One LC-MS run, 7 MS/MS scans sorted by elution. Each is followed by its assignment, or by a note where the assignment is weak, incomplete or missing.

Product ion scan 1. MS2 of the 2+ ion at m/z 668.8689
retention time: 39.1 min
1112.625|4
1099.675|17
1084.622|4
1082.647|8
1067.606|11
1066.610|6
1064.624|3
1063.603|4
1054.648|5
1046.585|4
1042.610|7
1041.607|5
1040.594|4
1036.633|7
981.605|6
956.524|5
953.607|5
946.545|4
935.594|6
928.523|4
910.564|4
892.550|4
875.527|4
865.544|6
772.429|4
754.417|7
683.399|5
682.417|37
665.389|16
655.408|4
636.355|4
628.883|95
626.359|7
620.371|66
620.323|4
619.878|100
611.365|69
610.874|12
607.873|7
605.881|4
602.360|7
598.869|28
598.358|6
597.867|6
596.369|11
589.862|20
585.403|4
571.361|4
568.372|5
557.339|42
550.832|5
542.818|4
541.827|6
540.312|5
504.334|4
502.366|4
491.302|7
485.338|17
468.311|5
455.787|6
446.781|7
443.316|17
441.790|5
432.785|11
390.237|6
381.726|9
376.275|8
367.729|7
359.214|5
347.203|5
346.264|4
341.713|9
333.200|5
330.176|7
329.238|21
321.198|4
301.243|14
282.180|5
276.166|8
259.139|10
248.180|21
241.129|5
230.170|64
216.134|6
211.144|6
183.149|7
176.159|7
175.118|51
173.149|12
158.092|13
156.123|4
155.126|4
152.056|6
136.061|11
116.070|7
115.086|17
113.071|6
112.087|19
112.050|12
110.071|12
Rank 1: [TMT6plex]-VRQS[Phospho]PLATR
Reliability: secure
Also possible: none
Molecular formula: C51[13C]4H99N17[15N]O18P; Theoretical neutral mass: 1335.7227 Da; Precursor error: +0.4 ppm; Bonds covered: 6 of 8; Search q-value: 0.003
Ion assignments: 112.09 [immonium R-NH3]; 158.09 [y1-NH3]; 175.12 [y1]; 230.17 [whole tag]; 259.14 [y2-NH3]; 276.17 [y2]; 282.18 [PLA internal]; 301.24 [a1]; 329.24 [b1]; 330.18 [y3-NH3]; 341.71 [b4-H3PO4++]; 347.20 [y3]; 390.24 [b5-H3PO4++]; 446.78 [b6-H3PO4++]; 468.31 [b2-NH3]; 485.34 [b2]; 540.31 [y5-NH3]; 557.34 [y5]; 585.40 [a3]; 596.37 [b3-NH3]; 619.88 [prec-H3PO4++]; 626.36 [y6-H3PO4]; 682.42 [b4-H3PO4]; 754.42 [y7-H3PO4]; 892.55 [b6-H3PO4]

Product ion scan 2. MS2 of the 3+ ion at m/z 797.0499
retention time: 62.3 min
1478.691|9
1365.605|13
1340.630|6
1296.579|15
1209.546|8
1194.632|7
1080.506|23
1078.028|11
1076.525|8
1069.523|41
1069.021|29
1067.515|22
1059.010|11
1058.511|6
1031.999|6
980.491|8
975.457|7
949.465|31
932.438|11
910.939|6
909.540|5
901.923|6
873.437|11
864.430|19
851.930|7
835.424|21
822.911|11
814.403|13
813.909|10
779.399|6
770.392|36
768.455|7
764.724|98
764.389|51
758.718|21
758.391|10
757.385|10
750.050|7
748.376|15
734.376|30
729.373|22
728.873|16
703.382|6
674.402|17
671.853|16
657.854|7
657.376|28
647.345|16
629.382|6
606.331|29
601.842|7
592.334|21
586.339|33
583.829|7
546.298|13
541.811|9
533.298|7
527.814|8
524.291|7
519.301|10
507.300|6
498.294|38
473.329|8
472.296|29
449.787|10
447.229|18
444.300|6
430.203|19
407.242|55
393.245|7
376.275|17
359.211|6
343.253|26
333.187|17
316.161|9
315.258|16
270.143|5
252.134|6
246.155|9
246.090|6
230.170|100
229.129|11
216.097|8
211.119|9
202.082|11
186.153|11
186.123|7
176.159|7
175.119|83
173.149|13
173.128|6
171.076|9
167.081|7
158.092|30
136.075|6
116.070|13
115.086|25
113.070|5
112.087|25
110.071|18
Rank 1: [TMT6plex]-LENARLS[Phospho]SEMNTSTVNSAR
Reliability: probable
Also possible: none
Molecular formula: C90[13C]4H163N29[15N]O38PS; Theoretical neutral mass: 2388.1307 Da; Precursor error: -1.2 ppm; Bonds covered: 17 of 18; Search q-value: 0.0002
Ion assignments: 112.09 [immonium R-NH3]; 158.09 [y1-NH3]; 175.12 [y1]; 202.08 [NS internal]; 216.10 [NT internal]; 229.13 [y2-NH3]; 230.17 [whole tag]; 246.09 [MN internal]; 246.16 [y2]; 315.26 [a1]; 316.16 [y3-NH3]; 333.19 [y3]; 343.25 [b1]; 407.24 [b5++]; 430.20 [y4-NH3]; 444.30 [a2]; 447.23 [y4]; 472.30 [b2]; 498.29 [b7-H3PO4++]; 541.81 [b8-H3PO4++]; 546.30 [y5]; 586.34 [b3]; 606.33 [b9-H3PO4++]; 629.38 [a4]; 647.35 [y6]; 657.38 [b4]; 671.85 [b10-H3PO4++]; 728.87 [b11-H3PO4++]; 729.37 [b11-H3PO4++ isotope]; 734.38 [y7]; 764.39 [prec-H3PO4+++]; 764.72 [prec-H3PO4+++ isotope]; 779.40 [b12-H3PO4++]; 822.91 [b13-H3PO4++]; 835.42 [y8]; 873.44 [b14-H3PO4++]; 909.54 [b6-NH3]; 932.44 [y9-NH3]; 949.47 [y9]; 1076.53 [b7-NH3]; 1080.51 [y10]; 1209.55 [y11]; 1296.58 [y12]; 1365.61 [y13-H3PO4]; 1478.69 [y14-H3PO4]

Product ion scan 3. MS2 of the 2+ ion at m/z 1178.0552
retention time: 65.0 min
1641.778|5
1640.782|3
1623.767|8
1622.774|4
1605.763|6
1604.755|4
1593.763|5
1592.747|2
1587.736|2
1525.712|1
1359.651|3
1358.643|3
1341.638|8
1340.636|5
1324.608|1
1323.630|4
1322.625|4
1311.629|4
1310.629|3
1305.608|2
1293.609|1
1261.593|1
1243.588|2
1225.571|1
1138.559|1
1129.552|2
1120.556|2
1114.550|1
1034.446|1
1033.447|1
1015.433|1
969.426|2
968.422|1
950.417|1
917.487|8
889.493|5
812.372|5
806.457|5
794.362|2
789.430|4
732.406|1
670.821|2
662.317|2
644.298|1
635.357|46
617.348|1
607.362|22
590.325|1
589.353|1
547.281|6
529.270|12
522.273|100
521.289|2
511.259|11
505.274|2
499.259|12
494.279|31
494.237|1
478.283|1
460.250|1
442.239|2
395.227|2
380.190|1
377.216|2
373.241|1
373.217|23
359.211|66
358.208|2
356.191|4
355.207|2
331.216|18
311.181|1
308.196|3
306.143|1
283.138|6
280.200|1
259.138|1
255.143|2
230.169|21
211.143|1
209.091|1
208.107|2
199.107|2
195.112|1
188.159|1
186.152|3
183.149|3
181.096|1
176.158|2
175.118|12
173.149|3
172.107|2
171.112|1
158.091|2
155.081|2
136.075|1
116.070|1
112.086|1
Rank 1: [TMT6plex]-EYIPGQPPLS[Phospho]QSSDSSPTR
Reliability: outside chance
Also possible: [TMT6plex]-EYIPGQPPLSQSS[Phospho]DSSPTR (outside chance); [TMT6plex]-EYIPGQPPLSQS[Phospho]SDSSPTR (outside chance); [TMT6plex]-EYIPGQPPLSQSSDSS[Phospho]PTR (outside chance)
Ion assignments for the leading candidate: 112.09 [immonium R-NH3]; 136.08 [immonium Y]; 155.08 [PG internal]; 158.09 [y1-NH3]; 171.11 [PT-CO internal]; 175.12 [y1]; 181.10 [PT-H2O internal]; 183.15 [IP-CO internal]; 195.11 [PP internal]; 199.11 [PT internal]; 211.14 [IP internal]; 230.17 [whole tag]; 259.14 [y2-NH3]; 283.14 [PGQ internal]; 308.20 [PPL internal]; 331.22 [a1]; 355.21 [y3-H2O]; 356.19 [y3-NH3]; 359.21 [b1]; 373.22 [y3]; 380.19 [PGQP internal]; 442.24 [y4-H2O]; 460.25 [y4]; 494.28 [a2]; 522.27 [b2]; 529.27 [y5-H2O]; 547.28 [y5]; 590.33 [PGQPPL internal]; 607.36 [a3]; 617.35 [b3-H2O]; 635.36 [b3]; 644.30 [y6-H2O]; 670.82 [y13-H3PO4++]; 732.41 [b4]; 789.43 [b5]; 889.49 [a6]; 917.49 [b6]; 1033.45 [y10-H3PO4]; 1034.45 [y10-H3PO4 isotope]; 1243.59 [y12-H3PO4]; 1340.64 [y13-H3PO4]; 1525.71 [y15-H3PO4]; 1622.77 [y16-H3PO4]; 1623.77 [y16-H3PO4 isotope]

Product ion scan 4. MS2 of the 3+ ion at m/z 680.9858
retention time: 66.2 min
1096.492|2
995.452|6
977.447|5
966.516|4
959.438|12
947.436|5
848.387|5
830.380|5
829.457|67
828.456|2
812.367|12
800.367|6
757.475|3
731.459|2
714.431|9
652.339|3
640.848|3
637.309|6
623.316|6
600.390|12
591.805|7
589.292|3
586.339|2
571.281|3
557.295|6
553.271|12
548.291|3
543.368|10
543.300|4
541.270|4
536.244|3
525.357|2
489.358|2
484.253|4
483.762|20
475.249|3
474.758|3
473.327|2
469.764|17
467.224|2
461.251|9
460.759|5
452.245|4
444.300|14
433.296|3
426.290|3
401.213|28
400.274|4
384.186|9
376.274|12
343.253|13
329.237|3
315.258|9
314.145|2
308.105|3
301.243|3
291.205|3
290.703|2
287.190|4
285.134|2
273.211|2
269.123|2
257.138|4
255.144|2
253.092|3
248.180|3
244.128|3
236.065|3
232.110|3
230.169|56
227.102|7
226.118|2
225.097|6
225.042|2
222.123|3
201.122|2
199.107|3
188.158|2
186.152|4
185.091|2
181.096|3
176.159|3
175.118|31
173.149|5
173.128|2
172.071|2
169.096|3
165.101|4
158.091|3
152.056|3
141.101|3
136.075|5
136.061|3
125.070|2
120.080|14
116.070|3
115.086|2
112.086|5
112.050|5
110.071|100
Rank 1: [TMT6plex]-ITVGNDHFC[Carbamidomethyl]VST[Phospho]PER
Reliability: probable
Also possible: [TMT6plex]-ITVGNDHFC[Carbamidomethyl]VS[Phospho]TPER (outside chance)
Molecular formula: C81[13C]4H135N23[15N]O30PS; Theoretical neutral mass: 2039.9339 Da; Precursor error: +0.8 ppm; Bonds covered: 11 of 14
Ion assignments for the leading candidate: 110.07 [immonium H]; 112.09 [immonium R-NH3]; 120.08 [immonium F]; 158.09 [y1-NH3]; 172.07 [GN internal]; 173.13 [TV-CO internal]; 175.12 [y1]; 199.11 [PE-CO internal]; 201.12 [TV internal]; 225.10 [DH-CO internal]; 227.10 [PE internal]; 230.17 [whole tag]; 253.09 [DH internal]; 257.14 [HF-CO internal]; 285.13 [HF internal]; 308.11 [FC[Carbamidomethyl] internal]; 315.26 [a1]; 343.25 [b1]; 384.19 [y3-NH3]; 401.21 [y3]; 426.29 [b2-H2O]; 444.30 [b2]; 474.76 [b7-H2O++]; 475.25 [b7-NH3++]; 483.76 [b7++]; 484.25 [y4-H3PO4]; 525.36 [b3-H2O]; 543.37 [b3]; 548.29 [b8-H2O++]; 557.30 [b8++]; 571.28 [y5-H3PO4]; 600.39 [b4]; 637.31 [b9++]; 714.43 [b5]; 829.46 [b6]; 830.38 [y7-H3PO4]; 966.52 [b7]; 977.45 [y8-H3PO4]

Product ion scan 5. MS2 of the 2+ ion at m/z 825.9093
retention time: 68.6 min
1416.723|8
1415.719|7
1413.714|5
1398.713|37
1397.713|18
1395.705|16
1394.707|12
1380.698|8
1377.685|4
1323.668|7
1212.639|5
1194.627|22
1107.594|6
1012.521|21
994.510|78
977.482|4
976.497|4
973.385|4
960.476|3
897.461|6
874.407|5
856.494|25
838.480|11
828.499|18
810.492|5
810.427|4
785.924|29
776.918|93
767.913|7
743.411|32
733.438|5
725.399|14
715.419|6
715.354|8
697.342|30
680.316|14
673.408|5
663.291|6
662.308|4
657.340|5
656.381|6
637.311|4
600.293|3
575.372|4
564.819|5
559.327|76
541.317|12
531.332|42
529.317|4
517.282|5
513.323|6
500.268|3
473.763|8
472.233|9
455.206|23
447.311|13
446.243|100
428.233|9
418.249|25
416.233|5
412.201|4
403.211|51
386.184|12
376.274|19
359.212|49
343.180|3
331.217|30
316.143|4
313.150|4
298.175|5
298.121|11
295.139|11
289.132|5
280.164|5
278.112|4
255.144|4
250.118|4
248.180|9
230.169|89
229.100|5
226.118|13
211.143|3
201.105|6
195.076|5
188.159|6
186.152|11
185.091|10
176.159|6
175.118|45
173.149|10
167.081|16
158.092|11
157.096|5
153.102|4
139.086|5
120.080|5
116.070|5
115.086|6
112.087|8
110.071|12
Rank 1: [TMT6plex]-ESIPSLPQS[Phospho]PMR
Reliability: secure
Also possible: none
Molecular formula: C65[13C]4H117N17[15N]O24PS; Theoretical neutral mass: 1649.8051 Da; Precursor error: -0.6 ppm; Bonds covered: 8 of 11; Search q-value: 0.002
Ion assignments: 112.09 [immonium R-NH3]; 157.10 [PS-CO internal]; 158.09 [y1-NH3]; 167.08 [PS-H2O internal]; 175.12 [y1]; 185.09 [PS internal]; 201.11 [PM-CO internal]; 211.14 [IP internal]; 226.12 [PQ internal]; 229.10 [PM internal]; 230.17 [whole tag]; 280.16 [SIP-H2O internal]; 289.13 [y2-NH3]; 298.18 [SIP internal]; 331.22 [a1]; 359.21 [b1]; 386.18 [y3-NH3]; 403.21 [y3]; 418.25 [a2]; 428.23 [b2-H2O]; 446.24 [b2]; 472.23 [y4-H3PO4]; 531.33 [a3]; 541.32 [b3-H2O]; 559.33 [b3]; 600.29 [y5-H3PO4]; 656.38 [b4]; 697.34 [y6-H3PO4]; 715.42 [a5]; 725.40 [b5-H2O]; 743.41 [b5]; 776.92 [prec-H3PO4++]; 810.43 [y7-H3PO4]; 828.50 [a6]; 838.48 [b6-H2O]; 856.49 [b6]; 897.46 [y8-H3PO4]; 994.51 [y9-H3PO4]; 1107.59 [y10-H3PO4]; 1194.63 [y11-H3PO4]

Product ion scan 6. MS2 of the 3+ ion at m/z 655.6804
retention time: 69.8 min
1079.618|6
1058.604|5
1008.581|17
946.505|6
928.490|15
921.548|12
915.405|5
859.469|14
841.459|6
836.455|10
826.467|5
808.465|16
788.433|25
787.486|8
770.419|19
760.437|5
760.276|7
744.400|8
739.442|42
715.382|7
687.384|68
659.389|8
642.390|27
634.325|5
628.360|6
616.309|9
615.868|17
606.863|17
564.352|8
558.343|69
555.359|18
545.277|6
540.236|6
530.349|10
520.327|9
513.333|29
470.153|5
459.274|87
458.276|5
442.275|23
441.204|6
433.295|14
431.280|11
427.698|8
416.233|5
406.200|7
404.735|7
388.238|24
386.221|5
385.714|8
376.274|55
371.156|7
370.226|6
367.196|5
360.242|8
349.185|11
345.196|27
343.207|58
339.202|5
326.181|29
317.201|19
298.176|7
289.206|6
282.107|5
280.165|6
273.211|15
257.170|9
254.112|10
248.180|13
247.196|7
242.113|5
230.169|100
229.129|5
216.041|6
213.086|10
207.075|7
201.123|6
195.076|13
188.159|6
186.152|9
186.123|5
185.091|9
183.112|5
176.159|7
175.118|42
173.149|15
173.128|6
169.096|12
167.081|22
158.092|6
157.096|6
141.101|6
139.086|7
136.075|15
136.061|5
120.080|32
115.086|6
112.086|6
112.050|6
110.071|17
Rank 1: [TMT6plex]-SAAVETASLS[Phospho]PSLVPAR
Reliability: secure
Also possible: none
Molecular formula: C79[13C]4H143N21[15N]O30P; Theoretical neutral mass: 1964.0183 Da; Precursor error: +0.6 ppm; Bonds covered: 14 of 16
Ion assignments: 112.09 [immonium R-NH3]; 141.10 [PA-CO internal]; 157.10 [PS-CO internal]; 158.09 [y1-NH3]; 167.08 [PS-H2O internal]; 169.10 [PA internal]; 173.13 [SL-CO internal]; 175.12 [y1]; 183.11 [SL-H2O internal]; 185.09 [PS internal]; 201.12 [SL internal]; 229.13 [y2-NH3]; 230.17 [whole tag]; 280.17 [PSL-H2O internal]; 289.21 [a1]; 298.18 [PSL internal]; 317.20 [b1]; 326.18 [y3-NH3]; 343.21 [y3]; 360.24 [a2]; 370.23 [y7++]; 388.24 [b2]; 404.74 [y8-H3PO4++]; 431.28 [a3]; 442.28 [y4]; 459.27 [b3]; 530.35 [a4]; 555.36 [y5]; 558.34 [b4]; 642.39 [y6]; 659.39 [a5]; 687.38 [b5]; 739.44 [y7]; 760.44 [a6]; 770.42 [b6-H2O]; 788.43 [b6]; 808.47 [y8-H3PO4]; 841.46 [b7-H2O]; 859.47 [b7]; 921.55 [y9-H3PO4]; 928.49 [b8-H2O]; 946.51 [b8]; 1008.58 [y10-H3PO4]; 1079.62 [y11-H3PO4]

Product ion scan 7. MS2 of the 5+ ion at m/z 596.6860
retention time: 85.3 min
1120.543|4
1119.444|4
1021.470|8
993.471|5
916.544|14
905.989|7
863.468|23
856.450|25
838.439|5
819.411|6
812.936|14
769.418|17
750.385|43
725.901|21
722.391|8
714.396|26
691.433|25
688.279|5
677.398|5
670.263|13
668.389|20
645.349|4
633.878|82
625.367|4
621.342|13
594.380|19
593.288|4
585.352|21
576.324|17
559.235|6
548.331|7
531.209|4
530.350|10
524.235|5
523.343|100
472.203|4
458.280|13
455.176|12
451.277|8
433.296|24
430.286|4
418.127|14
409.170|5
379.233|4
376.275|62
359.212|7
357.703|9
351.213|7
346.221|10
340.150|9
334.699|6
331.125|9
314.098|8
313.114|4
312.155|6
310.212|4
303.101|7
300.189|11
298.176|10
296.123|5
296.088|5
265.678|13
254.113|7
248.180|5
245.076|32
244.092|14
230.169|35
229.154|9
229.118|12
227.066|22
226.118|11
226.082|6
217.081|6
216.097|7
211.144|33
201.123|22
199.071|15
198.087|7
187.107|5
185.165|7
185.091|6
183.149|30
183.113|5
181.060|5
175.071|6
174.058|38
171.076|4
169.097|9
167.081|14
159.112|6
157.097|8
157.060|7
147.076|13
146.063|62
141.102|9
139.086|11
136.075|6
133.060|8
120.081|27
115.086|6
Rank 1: [Acetyl]-MEDLDQSPLVSSSDS[Phospho]PPRPQPAFK[TMT6plex]
Reliability: secure
Also possible: none
Molecular formula: C123[13C]4H201N31[15N]O46PS; Theoretical neutral mass: 2978.3936 Da; Precursor error: +0.0 ppm; Bonds covered: 11 of 23
Ion assignments: 120.08 [immonium F]; 141.10 [PA-CO internal]; 146.06 [a1]; 147.08 [SS-CO internal]; 157.06 [SS-H2O internal]; 157.10 [SP-CO internal]; 159.11 [VS-CO internal]; 167.08 [SP-H2O internal]; 169.10 [PA internal]; 174.06 [b1]; 175.07 [SS internal]; 183.15 [PL-CO internal]; 185.09 [SP internal]; 187.11 [VS internal]; 198.09 [QS-H2O internal]; 201.12 [DL-CO internal]; 211.14 [PL internal]; 216.10 [QS internal]; 217.08 [ED-CO internal]; 226.12 [PQ internal]; 227.07 [ED-H2O internal]; 229.12 [DL internal]; 230.17 [whole tag]; 244.09 [DQ internal]; 245.08 [ED internal]; 298.18 [SPL internal]; 300.19 [LVS internal]; 303.10 [b2]; 310.21 [PLV internal]; 313.11 [DQS-H2O internal]; 331.13 [DQS internal]; 346.22 [y4++]; 351.21 [PPR internal]; 376.28 [y1]; 418.13 [b3]; 472.20 [DLDQ internal]; 523.34 [y2]; 531.21 [b4]; 576.32 [PPRPQ internal]; 585.35 [y8++]; 594.38 [y3]; 625.37 [y9-NH3++]; 633.88 [y9++]; 668.39 [y10-H3PO4++]; 691.43 [y4]; 725.90 [y11-H3PO4++]; 769.42 [y12-H3PO4++]; 812.94 [y13-H3PO4++]; 856.45 [y14-H3PO4++]; 905.99 [y15-H3PO4++]; 916.54 [y6]

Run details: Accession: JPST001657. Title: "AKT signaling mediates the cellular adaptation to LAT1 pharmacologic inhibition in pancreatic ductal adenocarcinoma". organism=Homo sapiens. The study asks how pancreatic cancer cells adapt to pharmacologic inhibition of the amino acid transporter LAT1. MIA PaCa-2 cells were treated with the LAT1 inhibitor JPH203, and a second experiment combined it with the AKT inhibitor MK-2206. Each experiment is one TMT-multiplexed set: the phosphoproteomics set was enriched by IMAC and run as several fractions, and the combination set was run as two runs. Enzyme used for proteolysis: trypsin. Spectra were acquired on Q Exactive.